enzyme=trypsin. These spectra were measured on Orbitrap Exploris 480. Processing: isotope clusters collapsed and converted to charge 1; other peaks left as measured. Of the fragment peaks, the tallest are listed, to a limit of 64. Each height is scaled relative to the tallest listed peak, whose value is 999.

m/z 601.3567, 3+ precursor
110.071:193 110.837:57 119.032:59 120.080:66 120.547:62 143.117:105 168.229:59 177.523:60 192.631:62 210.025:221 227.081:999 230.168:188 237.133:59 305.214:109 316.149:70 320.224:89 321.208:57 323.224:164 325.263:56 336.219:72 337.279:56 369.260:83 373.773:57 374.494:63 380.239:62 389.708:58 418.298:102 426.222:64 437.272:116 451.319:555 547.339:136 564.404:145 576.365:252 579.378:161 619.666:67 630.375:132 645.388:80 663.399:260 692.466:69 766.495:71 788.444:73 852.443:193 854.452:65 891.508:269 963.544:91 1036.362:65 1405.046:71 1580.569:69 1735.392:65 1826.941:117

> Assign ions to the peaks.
{"451.32": "y1 +K[+304.2071]", "564.40": "y2 +I", "766.50": "y4 +TT", "418.30": "b1 +[+304.2071]-L", "547.34": "b2 +E", "852.44": "b5 +TM[+15.9949]G", "630.38": "b3-H2O", "788.44": "b5-CH4SO", "305.21": "whole tag"}

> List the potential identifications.
- [+304.2071]-LETM[+15.9949]GIATTIK[+304.2071]: confident